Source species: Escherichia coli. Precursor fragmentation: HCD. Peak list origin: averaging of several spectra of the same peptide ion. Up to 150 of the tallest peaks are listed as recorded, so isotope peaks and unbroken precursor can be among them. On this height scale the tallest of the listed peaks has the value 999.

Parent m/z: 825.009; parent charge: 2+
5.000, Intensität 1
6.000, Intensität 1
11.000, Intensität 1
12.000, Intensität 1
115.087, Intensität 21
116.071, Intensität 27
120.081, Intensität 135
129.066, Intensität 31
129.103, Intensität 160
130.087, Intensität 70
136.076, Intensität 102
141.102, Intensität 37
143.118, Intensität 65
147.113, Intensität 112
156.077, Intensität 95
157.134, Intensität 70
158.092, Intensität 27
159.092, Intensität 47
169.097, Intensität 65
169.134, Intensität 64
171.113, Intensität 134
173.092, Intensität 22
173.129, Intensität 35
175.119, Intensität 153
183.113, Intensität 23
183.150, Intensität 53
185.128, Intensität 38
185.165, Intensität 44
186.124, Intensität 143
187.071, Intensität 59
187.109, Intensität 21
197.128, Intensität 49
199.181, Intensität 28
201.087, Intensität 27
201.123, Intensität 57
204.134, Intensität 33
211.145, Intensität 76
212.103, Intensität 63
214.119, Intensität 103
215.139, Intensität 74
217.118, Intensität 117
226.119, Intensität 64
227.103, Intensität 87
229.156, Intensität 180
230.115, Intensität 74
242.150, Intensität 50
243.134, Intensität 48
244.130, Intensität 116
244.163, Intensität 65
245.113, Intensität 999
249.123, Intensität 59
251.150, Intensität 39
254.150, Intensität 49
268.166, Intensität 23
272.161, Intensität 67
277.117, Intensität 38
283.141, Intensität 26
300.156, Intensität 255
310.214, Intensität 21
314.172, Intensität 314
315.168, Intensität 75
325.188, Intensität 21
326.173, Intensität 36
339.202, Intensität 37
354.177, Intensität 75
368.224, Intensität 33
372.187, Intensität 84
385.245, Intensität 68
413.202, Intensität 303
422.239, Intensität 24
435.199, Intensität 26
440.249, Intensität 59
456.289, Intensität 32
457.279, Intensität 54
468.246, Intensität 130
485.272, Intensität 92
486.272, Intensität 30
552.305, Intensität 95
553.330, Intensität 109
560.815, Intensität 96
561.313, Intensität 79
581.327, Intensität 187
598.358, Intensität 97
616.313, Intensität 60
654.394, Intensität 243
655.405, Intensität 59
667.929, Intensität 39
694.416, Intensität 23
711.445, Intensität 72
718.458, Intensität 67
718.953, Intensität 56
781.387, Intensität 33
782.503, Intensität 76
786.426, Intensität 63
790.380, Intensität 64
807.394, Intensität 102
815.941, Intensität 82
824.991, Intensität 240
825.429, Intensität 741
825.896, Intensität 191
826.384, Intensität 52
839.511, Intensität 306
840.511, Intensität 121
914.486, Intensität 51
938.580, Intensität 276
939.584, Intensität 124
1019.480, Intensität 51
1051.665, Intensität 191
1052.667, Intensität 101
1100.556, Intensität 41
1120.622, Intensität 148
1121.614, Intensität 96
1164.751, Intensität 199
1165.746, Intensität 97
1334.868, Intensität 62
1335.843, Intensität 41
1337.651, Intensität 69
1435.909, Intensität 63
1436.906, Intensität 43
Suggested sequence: NVTGILIVGKPTPALR
ID confidence: 99%
Formula: C75H133N21O20
Matched intensity: 33%
From protein: HTH-type transcriptional regulator EbgR (ebgR, P06846)
Residues: 114-129
Ions assigned:
158.09 → y1-NH3
175.12 → y1
186.12 → a2
214.12 → b2
254.15 → int(TGI-H2O)
272.16 → int(TGI)
315.17 → b3
354.18 → b4-H2O
372.19 → b4
385.25 → int(TGIL)
456.29 → y4
457.28 → a5
468.25 → b5-NH3
485.27 → b5
486.27 → b5 isotope
581.33 → b6-NH3
598.36 → b6
654.39 → y6
655.41 → y6 isotope
667.93 → y13 2+
694.42 → b7-NH3
711.45 → b7
718.46 → y14 2+
718.95 → y14 2+ isotope
782.50 → y7
839.51 → y8
840.51 → y8 isotope
938.58 → y9
939.58 → y9 isotope
1051.67 → y10
1052.67 → y10 isotope
1164.75 → y11
1165.75 → y11 isotope
1334.87 → y13
1435.91 → y14
1436.91 → y14 isotope